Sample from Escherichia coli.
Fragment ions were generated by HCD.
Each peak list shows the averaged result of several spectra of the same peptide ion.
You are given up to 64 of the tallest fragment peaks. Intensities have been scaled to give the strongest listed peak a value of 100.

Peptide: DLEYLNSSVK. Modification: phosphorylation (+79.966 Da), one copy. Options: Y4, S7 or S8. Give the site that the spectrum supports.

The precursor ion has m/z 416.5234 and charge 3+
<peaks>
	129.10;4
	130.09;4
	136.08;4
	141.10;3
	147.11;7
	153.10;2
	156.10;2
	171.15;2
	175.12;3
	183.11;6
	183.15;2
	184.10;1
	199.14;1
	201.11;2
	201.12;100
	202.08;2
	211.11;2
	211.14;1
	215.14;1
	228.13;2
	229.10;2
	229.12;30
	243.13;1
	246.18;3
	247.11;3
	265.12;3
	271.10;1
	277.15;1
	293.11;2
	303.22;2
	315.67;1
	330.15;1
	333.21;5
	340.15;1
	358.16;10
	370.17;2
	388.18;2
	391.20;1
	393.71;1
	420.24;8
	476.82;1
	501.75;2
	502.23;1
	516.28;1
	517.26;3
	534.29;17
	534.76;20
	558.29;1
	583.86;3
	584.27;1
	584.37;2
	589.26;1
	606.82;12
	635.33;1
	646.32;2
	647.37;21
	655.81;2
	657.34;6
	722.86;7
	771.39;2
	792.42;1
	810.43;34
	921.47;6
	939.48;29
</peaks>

Assigned site Y4: DLEY(ph)LNSSVK. Supporting ion data: y4 at 420.24, y5 at 534.29 and y6 at 647.37. Fit: Y4, not S7. Judged by y4 at 420.24, y5 at 534.29 and y6 at 647.37, the fit is to Y4 and not to S8.

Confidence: high, 99%
Identified fragments: 201.12 (a2), 229.12 (b2), 647.37 (y6), 534.29 (y5), 358.16 (b3), 420.24 (y4), 147.11 (y1), 333.21 (y3), 136.08 (imm Y), 129.10 (y1-H2O), 130.09 (y1-NH3), 246.18 (y2), 517.26 (y5-NH3), 388.18 (internal NSSV), 228.13 (internal LN), 211.11 (b2-H2O), 202.08 (internal NS), 215.14 (internal LE-CO), 516.28 (y5-H2O), 340.15 (b3-H2O), 243.13 (internal LE)